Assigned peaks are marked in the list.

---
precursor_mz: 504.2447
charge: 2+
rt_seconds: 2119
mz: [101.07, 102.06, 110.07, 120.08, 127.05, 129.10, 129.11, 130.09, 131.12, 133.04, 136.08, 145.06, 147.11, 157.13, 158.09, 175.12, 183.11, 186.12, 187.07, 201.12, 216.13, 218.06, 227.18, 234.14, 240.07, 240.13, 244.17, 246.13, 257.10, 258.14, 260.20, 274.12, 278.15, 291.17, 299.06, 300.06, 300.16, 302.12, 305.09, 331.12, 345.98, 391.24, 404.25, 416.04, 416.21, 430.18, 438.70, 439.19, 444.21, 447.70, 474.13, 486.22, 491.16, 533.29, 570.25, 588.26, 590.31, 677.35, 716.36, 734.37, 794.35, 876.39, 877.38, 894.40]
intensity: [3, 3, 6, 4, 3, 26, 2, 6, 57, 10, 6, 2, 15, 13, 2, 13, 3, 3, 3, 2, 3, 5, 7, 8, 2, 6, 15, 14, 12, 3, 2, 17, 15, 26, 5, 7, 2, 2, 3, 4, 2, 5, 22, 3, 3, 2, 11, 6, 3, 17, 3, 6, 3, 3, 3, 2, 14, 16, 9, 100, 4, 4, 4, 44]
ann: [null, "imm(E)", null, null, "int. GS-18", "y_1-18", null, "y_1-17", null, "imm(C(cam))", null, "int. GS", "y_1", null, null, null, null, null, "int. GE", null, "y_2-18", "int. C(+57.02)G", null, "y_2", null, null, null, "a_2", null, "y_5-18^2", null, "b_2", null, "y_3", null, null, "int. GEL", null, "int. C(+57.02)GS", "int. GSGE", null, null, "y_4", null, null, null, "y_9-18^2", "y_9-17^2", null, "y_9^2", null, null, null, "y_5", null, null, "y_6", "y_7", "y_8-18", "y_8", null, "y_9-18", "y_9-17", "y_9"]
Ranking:
* LC(+57.02)GSGELGSK (high, 99%)
Elemental formula: C40H70N12O16S
Theoretical neutral mass: 1006.4753 Da
Precursor error: -0.5 ppm
Intensity explained: 64%
Bonds covered: 9 of 9
Source protein: ATP-binding cassette sub-family C member 3 (Abcc3, B2RX12)

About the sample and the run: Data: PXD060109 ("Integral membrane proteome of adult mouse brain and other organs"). The sample was sourced from Mus musculus. Digestion enzyme: trypsin.